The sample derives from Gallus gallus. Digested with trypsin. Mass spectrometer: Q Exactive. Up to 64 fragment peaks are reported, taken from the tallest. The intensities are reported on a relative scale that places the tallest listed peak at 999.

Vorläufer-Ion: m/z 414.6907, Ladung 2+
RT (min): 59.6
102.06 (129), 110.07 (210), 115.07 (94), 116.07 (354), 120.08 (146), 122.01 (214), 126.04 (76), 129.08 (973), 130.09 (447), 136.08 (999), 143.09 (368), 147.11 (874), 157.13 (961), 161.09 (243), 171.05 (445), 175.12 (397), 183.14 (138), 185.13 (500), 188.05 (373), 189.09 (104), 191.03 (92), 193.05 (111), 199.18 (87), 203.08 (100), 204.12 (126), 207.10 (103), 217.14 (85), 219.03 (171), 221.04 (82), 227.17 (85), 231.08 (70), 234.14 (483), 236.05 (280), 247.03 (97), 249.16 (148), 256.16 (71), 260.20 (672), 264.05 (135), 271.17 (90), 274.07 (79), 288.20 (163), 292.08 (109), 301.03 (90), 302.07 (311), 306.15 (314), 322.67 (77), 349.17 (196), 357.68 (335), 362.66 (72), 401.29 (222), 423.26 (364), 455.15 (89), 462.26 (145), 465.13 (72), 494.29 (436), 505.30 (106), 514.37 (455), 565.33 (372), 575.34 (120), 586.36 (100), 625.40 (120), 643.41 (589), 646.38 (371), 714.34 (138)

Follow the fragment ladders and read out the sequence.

Since the precursor at m/z 414.6907 has charge 2+, its neutral mass is 827.367 Da.

y-ion ladder, read starting at the C-terminus, from H2O plus a proton (19.018):
y1 147.11: +128.09 = K
y2 260.20: +113.09 = L/I
y3 423.26: +163.06 = Y
y4 494.29: +71.03 = A
y5 565.33: +71.04 = A
y6 714.34: +149.01 = C(+45.99)
From the end of the y ladder to the whole peptide (MH+): 114.03 = N

Answer: the peptide is NC[Methylthio]AAYLK, with calculated mass 827.367 Da. Telling L from I takes more than these masses.

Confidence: very strong, 99%
Peak annotations:
y(1)-NH3 130.09
imm. Y 136.08
y(1) 147.11
a(2) 236.05
y(2) 260.20
int C[Methylthio]AA 292.08
int AAY 306.15
y(3) 423.26
y(4) 494.29
y(5) 565.33
y(6) 714.34